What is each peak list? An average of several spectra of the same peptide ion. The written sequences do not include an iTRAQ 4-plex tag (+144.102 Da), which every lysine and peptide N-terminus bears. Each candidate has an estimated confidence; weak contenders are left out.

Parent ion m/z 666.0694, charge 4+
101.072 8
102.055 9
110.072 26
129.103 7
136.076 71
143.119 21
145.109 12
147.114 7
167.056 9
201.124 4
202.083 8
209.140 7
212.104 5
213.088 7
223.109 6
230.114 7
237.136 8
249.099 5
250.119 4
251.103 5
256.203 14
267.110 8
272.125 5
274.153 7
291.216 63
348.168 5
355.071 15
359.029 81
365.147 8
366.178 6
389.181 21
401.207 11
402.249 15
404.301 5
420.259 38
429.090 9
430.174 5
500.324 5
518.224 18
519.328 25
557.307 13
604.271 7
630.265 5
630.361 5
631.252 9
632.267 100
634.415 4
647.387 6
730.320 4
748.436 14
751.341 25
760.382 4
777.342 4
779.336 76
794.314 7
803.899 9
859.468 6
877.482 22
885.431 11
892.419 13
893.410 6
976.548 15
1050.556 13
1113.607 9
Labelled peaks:
101.072  imm(Q)
102.055  imm(E)
110.072  imm(H)
136.076  imm(Y)
145.109  cleaved tag
202.083  SN internal
209.140  HV-CO internal
212.104  TQ-H2O internal
223.109  YS-CO internal
230.114  TQ internal
237.136  HV internal
249.099  EH-H2O internal
251.103  YS internal
267.110  EH internal
274.153  b1
291.216  y1
348.168  EHV-H2O internal
365.147  YSN internal
366.178  EHV internal
389.181  b2
402.249  y2-H2O
420.259  y2
430.174  YEH internal
518.224  b3
519.328  y3
557.307  y8++
604.271  a4
630.361  y4-NH3
632.267  b4
647.387  y4
748.436  y5
751.341  a5
760.382  y11++
779.336  b5
803.899  y12++
859.468  y6-H2O
877.482  y6
885.431  y13++
892.419  b6
893.410  b6 13C
976.548  y7
1113.607  y8
Peptide call: EDENFIYSNYEHVETQVEK - firm
PTMs: only the fixed ones | Molecular formula: C112[13C]6H173N27[15N]2O41 | Calculated monoisotopic mass: 2660.2486 Da | Intensity explained: 75% | From protein: Inositol-3-phosphate synthase 1 (INO1, Q8I3Y8) | Location: 35-53 | Protein's organism: Plasmodium falciparum | Order not fixed by the main ion series: N9-E11

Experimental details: Derived from Plasmodium falciparum. Fragmented by HCD.